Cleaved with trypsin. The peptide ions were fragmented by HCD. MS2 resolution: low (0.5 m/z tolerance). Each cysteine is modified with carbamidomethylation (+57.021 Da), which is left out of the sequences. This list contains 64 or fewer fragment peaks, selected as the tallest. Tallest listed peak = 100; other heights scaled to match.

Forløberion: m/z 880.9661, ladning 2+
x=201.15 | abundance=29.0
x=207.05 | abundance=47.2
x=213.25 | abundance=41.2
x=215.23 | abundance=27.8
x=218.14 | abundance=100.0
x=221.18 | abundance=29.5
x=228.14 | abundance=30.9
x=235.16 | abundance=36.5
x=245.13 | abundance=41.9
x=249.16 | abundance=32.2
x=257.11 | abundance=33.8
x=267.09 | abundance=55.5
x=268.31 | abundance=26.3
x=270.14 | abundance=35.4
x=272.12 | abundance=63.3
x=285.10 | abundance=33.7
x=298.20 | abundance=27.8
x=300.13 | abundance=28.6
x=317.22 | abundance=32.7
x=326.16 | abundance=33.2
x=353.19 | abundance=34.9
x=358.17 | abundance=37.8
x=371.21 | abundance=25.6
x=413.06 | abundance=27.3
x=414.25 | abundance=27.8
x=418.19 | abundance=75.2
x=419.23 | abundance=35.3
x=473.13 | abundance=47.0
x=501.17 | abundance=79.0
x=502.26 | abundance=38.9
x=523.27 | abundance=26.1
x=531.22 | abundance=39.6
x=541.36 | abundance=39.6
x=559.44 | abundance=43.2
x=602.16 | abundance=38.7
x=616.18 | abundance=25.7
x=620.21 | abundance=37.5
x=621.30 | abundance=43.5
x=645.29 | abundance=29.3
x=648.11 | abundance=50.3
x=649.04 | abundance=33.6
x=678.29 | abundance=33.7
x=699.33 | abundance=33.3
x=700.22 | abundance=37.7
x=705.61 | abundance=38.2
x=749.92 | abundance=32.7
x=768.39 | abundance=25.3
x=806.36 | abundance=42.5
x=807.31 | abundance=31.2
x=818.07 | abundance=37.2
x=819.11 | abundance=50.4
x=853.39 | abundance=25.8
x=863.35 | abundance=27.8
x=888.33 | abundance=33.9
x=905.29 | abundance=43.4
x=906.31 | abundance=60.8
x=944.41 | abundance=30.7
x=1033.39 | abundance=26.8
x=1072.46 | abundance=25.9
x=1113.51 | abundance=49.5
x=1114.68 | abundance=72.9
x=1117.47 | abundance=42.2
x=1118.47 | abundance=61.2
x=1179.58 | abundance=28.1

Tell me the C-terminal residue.
Lysine (K)

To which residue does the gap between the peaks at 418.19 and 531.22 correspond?
It works out to 113.03, which fits leucine or isoleucine (L/I) (residue mass 113.08).

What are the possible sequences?
AYEHFGLSPDIITVAK, 99%

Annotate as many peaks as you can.
- y2, 218.14
- b4, 501.17
- y4, 418.19
- b5, 648.11
- y11, 1113.51
- a2, 207.05
- b8, 905.29
- b10, 1117.47
- y5, 531.22
- b2, 235.16
- y13²⁺, 699.33
- y3, 317.22
- y2-NH3, 201.15
- y3-NH3, 300.13

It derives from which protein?
Acetylornithine aminotransferase (argD, P36839), residues 222 to 237.